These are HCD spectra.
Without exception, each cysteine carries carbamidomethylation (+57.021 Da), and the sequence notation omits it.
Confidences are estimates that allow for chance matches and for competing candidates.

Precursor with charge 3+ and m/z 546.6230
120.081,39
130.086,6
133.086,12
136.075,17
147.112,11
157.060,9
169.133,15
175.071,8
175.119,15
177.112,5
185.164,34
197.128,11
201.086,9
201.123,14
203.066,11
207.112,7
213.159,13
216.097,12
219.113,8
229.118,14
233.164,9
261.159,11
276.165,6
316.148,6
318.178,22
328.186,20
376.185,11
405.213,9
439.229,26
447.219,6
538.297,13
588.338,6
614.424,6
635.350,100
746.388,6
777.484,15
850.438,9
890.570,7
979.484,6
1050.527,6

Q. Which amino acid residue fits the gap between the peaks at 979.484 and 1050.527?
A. The difference is 71.043, which corresponds to alanine (A), residue mass 71.037.

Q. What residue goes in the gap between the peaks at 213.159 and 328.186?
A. The separation is 115.027, consistent with aspartate (D) at residue mass 115.027.

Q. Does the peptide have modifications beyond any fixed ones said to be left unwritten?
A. No.

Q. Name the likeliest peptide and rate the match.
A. VLDLFAESQPVYTR (confident, 99%)

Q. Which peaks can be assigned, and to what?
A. imm(F) (120.081) | imm(Y) (136.075) | int. PV-CO (169.133) | y1 (175.119) | a2 (185.164) | int. PV (197.128) | int. AE (201.086) | int. LD-CO (201.123) | b2 (213.159) | int. SQ (216.097) | int. FA (219.113) | int. LD (229.118) | int. LF-CO (233.164) | int. LF (261.159) | y2 (276.165) | y5++ (318.178) | b3 (328.186) | int. DLF (376.185) | y3 (439.229) | int. DLFA (447.219) | y4 (538.297) | b5 (588.338) | y5 (635.350) | y6-NH3 (746.388) | y7 (850.438) | y8 (979.484) | y9 (1050.527)

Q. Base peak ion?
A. It is y5 at m/z 635.350: the last 5 residues (PVYTR), charge 1+.

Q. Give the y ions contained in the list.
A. y1, y2, y3, y4, y5, y7, y8 and y9.

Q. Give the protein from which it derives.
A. Alpha-N-acetylglucosaminidase (NAGLU, P54802), residues 380 to 393.